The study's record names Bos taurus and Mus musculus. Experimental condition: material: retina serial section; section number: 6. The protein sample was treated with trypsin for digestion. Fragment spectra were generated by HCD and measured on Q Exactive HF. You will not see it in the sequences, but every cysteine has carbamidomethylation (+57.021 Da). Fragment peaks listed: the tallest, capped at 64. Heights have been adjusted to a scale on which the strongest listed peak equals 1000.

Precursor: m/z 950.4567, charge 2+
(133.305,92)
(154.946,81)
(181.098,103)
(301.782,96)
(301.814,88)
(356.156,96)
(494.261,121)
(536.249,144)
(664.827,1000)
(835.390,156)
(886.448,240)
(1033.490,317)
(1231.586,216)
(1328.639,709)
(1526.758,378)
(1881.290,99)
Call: GGASTPTPPTPTPSSNSTSR
Confidence: 0.90
Modified residues: none; Molecular formula: C77H126N24O32; Precursor mass error: +1.0 ppm; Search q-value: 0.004; From protein: Nucleolar protein 4-like (Nol4l, Q6DIB4); Protein's organism: Mus musculus
Ions assigned: {"y8": 835.39, "y10": 1033.49, "y12": 1231.59, "y13": 1328.64, "y13^2": 664.83, "y15": 1526.76, "b5-18": 356.16, "internal PTPPT": 494.26}